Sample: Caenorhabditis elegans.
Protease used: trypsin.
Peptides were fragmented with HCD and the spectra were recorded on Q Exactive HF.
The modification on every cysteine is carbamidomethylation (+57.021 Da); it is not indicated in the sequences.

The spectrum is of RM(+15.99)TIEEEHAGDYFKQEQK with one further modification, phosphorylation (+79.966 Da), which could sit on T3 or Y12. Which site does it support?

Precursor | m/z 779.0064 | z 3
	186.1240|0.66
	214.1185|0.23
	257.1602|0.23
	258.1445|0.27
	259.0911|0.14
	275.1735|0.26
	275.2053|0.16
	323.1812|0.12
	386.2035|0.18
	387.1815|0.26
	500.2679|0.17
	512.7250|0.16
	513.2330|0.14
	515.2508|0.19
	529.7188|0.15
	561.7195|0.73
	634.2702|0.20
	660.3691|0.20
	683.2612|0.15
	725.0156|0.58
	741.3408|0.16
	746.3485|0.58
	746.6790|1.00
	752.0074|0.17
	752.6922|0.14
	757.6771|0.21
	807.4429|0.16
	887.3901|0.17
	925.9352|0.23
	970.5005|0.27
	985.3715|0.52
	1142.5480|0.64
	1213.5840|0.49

The site turns out to be T3: RM(+15.99)T(+79.97)IEEEHAGDYFKQEQK. With the modification on T3 there is a fit to b8++ at 561.7195, b7 at 985.3715 and y9 at 1142.5480; with it on Y12 there is not.

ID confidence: very high, 99%
Explained peaks: 275.1735 y2; 660.3691 y5; 807.4429 y6; 970.5005 y7; 1142.5480 y9; 1213.5840 y10; 925.9352 y15++; 985.3715 b7; 561.7195 b8++; 683.2612 b11++; 257.1602 y2-H2O; 258.1445 y2-NH3; 386.2035 y3-H2O; 515.2508 y4-NH3; 387.1815 b3-H3PO4; 500.2679 b4-H3PO4; 887.3901 b7-H3PO4; 512.7250 b8-H3PO4++; 634.2702 b11-H3PO4++; 746.3485 prec-H3PO4+++; 757.6771 prec-CH4SO+++; 259.0911 int. EE; 746.6790 prec-H3PO4+++ isotope